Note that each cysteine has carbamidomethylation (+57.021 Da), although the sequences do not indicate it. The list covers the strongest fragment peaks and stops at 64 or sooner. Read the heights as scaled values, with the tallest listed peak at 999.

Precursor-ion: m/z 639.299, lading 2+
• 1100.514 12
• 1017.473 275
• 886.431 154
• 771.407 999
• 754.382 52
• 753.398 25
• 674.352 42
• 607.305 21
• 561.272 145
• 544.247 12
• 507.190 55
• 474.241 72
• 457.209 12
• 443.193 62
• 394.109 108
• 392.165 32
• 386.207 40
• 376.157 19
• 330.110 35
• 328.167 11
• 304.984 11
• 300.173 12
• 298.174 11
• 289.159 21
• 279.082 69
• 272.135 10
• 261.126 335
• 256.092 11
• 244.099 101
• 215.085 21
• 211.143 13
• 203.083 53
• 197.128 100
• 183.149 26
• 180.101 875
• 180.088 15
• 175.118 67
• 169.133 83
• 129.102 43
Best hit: LM(+15.99)MDPLSGQNR
Confidence: 0.99
PTMs: oxidation on M2
Intensity explained: 68%
Cleavages seen: 8 of 10
From protein: Heterogeneous nuclear ribonucleoprotein Q (Hnrnpr, Q8VHM5)
Position in protein: 196-206
Organism: Mus musculus
Order not shown by the fragments: L1-M2, G8-Q9
Assignments:
175.118: y1
183.149: int. PL-CO
197.128: b2-CH4SO
211.143: int. PL
261.126: b2
272.135: y2-NH3
279.082: int. M(+15.99)M
289.159: y2
298.174: int. PLS
328.167: b3-CH4SO
386.207: y7²⁺
392.165: b3
394.109: int. M(+15.99)MD
443.193: b4-CH4SO
457.209: y4-NH3
474.241: y4
507.190: b4
544.247: y5-NH3
561.272: y5
674.352: y6
753.398: y7-H2O
754.382: y7-NH3
771.407: y7
886.431: y8
1017.473: y9
1100.514: y10-CH4SO

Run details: Source organism: Mus musculus. The sample: material: male germ cells; fraction: fraction 3. Protein cleavage by trypsin. Tandem mass spectra were obtained on Q Exactive HF by means of HCD fragmentation.